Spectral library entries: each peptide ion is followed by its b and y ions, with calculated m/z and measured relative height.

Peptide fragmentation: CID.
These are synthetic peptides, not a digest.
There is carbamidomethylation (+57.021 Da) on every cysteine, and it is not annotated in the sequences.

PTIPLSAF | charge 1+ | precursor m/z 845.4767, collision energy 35
m/z:312.192 i:10 ann:b3
m/z:324.155 i:20 ann:y3
m/z:522.329 i:40 ann:b5
m/z:534.292 i:999 ann:y5
m/z:609.361 i:90 ann:b6
m/z:647.376 i:90 ann:y6
m/z:680.398 i:390 ann:b7

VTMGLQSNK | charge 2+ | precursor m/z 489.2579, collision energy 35
m/z:201.123 i:260 ann:b2
m/z:261.156 i:30 ann:y2
m/z:332.164 i:10 ann:b3
m/z:348.188 i:130 ann:y3
m/z:389.185 i:549 ann:b4
m/z:439.724 i:140 ann:y8^2+
m/z:476.246 i:170 ann:y4
m/z:502.269 i:70 ann:b5
m/z:589.330 i:80 ann:y5
m/z:630.328 i:100 ann:b6
m/z:646.352 i:470 ann:y6
m/z:717.360 i:20 ann:b7
m/z:777.392 i:999 ann:y7
m/z:831.403 i:30 ann:b8
m/z:878.440 i:120 ann:y8

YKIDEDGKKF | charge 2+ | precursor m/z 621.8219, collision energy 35
m/z:292.166 i:360 ann:b2
m/z:294.181 i:170 ann:y2
m/z:405.250 i:240 ann:b3
m/z:422.276 i:20 ann:y3
m/z:475.235 i:10 ann:b8^2+
m/z:476.243 i:20 ann:y8^2+
m/z:479.298 i:220 ann:y4
m/z:520.277 i:260 ann:b4
m/z:539.282 i:999 ann:b9^2+
m/z:540.290 i:220 ann:y9^2+
m/z:594.325 i:150 ann:y5
m/z:649.319 i:90 ann:b5
m/z:723.367 i:240 ann:y6
m/z:764.346 i:270 ann:b6
m/z:821.368 i:50 ann:b7
m/z:838.394 i:390 ann:y7
m/z:949.463 i:470 ann:b8
m/z:951.478 i:859 ann:y8
m/z:1077.557 i:20 ann:b9

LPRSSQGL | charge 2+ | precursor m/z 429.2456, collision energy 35
m/z:132.102 i:90 ann:y1
m/z:189.123 i:430 ann:y2
m/z:211.144 i:50 ann:b2
m/z:271.158 i:20 ann:b5^2+
m/z:317.182 i:80 ann:y3
m/z:335.188 i:140 ann:b6^2+
m/z:363.698 i:410 ann:b7^2+
m/z:367.245 i:120 ann:b3
m/z:372.704 i:719 ann:y7^2+
m/z:404.214 i:20 ann:y4
m/z:454.277 i:30 ann:b4
m/z:491.246 i:50 ann:y5
m/z:541.309 i:140 ann:b5
m/z:647.347 i:180 ann:y6
m/z:669.368 i:999 ann:b6
m/z:726.389 i:380 ann:b7
m/z:744.400 i:370 ann:y7

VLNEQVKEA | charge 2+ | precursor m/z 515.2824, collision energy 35
m/z:213.160 i:250 ann:b2
m/z:219.098 i:110 ann:y2
m/z:327.203 i:70 ann:b3
m/z:347.193 i:480 ann:y3
m/z:406.237 i:30 ann:b7^2+
m/z:409.206 i:80 ann:y7^2+
m/z:446.261 i:160 ann:y4
m/z:456.245 i:90 ann:b4
m/z:465.748 i:80 ann:y8^2+
m/z:470.759 i:999 ann:b8^2+
m/z:574.320 i:130 ann:y5
m/z:584.304 i:140 ann:b5
m/z:683.372 i:509 ann:b6
m/z:703.362 i:130 ann:y6
m/z:811.467 i:280 ann:b7
m/z:817.405 i:899 ann:y7
m/z:930.489 i:50 ann:y8
m/z:940.510 i:100 ann:b8